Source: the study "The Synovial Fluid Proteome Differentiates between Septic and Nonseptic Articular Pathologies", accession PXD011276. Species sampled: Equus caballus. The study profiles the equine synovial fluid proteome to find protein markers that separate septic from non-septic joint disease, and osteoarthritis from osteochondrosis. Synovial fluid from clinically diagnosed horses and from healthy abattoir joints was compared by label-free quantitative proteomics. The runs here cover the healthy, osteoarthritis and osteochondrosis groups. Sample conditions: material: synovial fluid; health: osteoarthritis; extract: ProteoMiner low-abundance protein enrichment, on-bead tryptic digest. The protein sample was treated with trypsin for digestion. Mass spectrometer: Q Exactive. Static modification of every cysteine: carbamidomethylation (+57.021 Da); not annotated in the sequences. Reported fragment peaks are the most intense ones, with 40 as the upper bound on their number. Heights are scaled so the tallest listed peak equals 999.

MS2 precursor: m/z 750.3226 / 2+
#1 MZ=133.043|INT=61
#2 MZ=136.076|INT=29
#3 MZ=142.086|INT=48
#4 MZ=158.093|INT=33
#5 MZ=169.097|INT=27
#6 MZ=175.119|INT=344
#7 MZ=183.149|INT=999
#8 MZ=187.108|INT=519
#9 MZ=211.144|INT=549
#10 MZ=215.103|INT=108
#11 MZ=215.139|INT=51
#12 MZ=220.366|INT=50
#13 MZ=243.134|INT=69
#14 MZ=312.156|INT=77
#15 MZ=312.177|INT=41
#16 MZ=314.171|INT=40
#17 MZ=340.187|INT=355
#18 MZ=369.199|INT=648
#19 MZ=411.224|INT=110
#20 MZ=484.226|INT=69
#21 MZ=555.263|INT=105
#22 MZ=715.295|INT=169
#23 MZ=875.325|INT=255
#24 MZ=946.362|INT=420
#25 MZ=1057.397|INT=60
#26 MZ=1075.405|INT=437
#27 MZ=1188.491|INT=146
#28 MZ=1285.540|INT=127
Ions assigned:
183.149	int(PL-CO)
369.199	y3
211.144	int(PL)
187.108	a2
1075.405	y9
946.362	y8
340.187	int(PLE)
175.119	y1
875.325	y7
715.295	y6
1188.491	y10
1285.540	y11
411.224	int(PLEA)
215.103	b2
555.263	y5
312.156	b3
484.226	y4
243.134	int(LE)
133.043	immonium C(cam)
1057.397	y9-H2O
215.139	int(LE-CO)
312.177	y2
314.171	int(LEA)
158.093	y1-NH3
Shortlist:
- DVPLEACCADGHR (confidence 99%)
Modified residues: only the fixed ones | Molecular formula: C59H94N20O22S2 | Calculated mass: 1498.6293 Da | Precursor mass error: +0.9 ppm | Share of listed intensity explained: 97% | Organism: Equus caballus | Specificity: one end was not made by the enzyme | Order not fixed by the main ion series: D1-V2